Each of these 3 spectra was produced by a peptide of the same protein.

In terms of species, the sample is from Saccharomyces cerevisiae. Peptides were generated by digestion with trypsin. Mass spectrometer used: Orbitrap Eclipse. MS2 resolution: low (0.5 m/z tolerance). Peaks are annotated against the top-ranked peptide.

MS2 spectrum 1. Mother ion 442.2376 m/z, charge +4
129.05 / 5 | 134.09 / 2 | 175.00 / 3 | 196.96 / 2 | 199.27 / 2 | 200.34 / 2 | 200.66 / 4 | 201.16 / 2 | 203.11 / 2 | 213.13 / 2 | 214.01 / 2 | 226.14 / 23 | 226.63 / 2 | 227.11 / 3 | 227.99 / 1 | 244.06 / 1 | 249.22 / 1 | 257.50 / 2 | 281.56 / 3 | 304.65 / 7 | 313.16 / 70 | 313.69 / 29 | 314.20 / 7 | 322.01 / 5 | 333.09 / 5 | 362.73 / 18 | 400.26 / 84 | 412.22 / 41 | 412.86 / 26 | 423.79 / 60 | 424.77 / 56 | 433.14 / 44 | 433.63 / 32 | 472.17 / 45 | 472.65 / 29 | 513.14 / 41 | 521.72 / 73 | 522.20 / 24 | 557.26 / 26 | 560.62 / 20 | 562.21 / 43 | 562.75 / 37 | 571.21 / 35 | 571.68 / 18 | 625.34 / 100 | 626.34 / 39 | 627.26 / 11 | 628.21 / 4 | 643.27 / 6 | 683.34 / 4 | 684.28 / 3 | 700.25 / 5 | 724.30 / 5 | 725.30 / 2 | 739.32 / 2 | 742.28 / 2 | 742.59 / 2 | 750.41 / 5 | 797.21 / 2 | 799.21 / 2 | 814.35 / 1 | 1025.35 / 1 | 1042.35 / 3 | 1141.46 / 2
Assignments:
y(1) 175.00
y(5) 625.34
y(6) 2+ 362.73
y(7) 2+ 412.22
y(10) 2+ 562.21
b(5) 643.27
b(6) 700.25
b(7) 814.35
b(8) 2+ 472.17
b(9) 1042.35
b(9) 2+ 521.72
b(10) 2+ 571.21
b(6)-NH3 683.34
a(1) 129.05
y(5) 2+ or b(5)-H2O 2+ 313.16
y(3) or b(3) 400.26
y(5) isotope 626.34
Interpretation: RKDNEGNEVVPKPQR 99%

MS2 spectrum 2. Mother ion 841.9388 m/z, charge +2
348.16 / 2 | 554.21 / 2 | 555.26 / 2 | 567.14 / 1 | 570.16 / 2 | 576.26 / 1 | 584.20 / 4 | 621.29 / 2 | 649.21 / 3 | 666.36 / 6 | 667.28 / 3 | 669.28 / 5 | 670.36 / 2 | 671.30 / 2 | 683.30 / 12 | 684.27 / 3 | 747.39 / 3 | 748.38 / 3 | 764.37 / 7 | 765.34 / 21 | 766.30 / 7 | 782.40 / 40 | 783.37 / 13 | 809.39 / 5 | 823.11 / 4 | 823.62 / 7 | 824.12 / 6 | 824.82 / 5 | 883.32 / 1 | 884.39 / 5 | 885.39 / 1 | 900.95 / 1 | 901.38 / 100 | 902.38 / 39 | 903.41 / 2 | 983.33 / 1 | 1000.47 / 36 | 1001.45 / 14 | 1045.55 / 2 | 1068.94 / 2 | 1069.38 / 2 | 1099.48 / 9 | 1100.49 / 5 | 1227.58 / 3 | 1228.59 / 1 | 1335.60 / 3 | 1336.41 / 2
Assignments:
y(3) 348.16
y(5) 576.26
y(8) 901.38
y(9) 1000.47
y(10) 1099.48
y(11) 1227.58
b(5) 584.20
b(6) 683.30
b(7) 782.40
b(12) 1335.60
y(8)-H2O 883.32
y(8)-NH3 884.39
b(6)-NH3 666.36
b(7)-H2O 764.37
b(7)-NH3 765.34
b(6)-NH3 isotope 667.28
b(6) isotope 684.27
b(7)-NH3 isotope 766.30
b(7) isotope 783.37
y(8)-NH3 isotope 885.39
y(8) isotope 902.38
y(9) isotope 1001.45
y(10) isotope 1100.49
y(11) isotope 1228.59
b(12) isotope 1336.41
Interpretation: LDLNQVVPNNEVSNK 99%

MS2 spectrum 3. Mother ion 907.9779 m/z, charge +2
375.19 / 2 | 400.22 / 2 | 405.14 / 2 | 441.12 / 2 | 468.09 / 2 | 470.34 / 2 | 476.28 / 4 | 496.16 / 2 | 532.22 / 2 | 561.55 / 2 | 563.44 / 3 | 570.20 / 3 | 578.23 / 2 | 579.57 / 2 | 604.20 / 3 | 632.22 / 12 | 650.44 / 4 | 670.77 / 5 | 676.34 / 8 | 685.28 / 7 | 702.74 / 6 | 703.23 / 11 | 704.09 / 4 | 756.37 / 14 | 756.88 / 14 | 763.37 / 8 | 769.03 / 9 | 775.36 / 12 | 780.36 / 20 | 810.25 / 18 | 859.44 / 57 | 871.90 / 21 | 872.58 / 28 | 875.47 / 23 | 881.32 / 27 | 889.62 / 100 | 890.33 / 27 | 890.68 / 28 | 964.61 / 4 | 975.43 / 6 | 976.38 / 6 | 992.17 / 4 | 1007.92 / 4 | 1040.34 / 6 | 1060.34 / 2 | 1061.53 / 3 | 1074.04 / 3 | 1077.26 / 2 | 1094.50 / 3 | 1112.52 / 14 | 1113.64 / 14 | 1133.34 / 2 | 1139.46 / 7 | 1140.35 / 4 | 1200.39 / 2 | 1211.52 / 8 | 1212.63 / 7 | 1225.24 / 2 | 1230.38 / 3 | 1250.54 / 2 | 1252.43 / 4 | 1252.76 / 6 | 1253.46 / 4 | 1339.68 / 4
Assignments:
y(3) 375.19
y(4) 476.28
y(6) 676.34
y(7) 775.36
y(9) 975.43
y(10) 1112.52
y(11) 1211.52
y(14) 2+ 756.88
b(6) 604.20
b(7) 703.23
b(10) 1040.34
b(11) 1139.46
b(11) 2+ 570.20
b(12) 1252.43
y(10)-H2O 1094.50
b(7)-H2O 685.28
b(7) isotope 704.09
b(11) isotope 1140.35
y(11) isotope 1212.63
Interpretation: STDGDKVHTVVLSTIDK 99%

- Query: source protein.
  General transcription and DNA repair factor IIH subunit TFB1 (TFB1, P32776).

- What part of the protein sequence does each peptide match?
  STDGDKVHTVVLSTIDK (31-47), RKDNEGNEVVPKPQR (72-86), LDLNQVVPNNEVSNK (484-498).

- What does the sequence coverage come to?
  The sequence coverage is 47 of 642 residues, equal to 7%.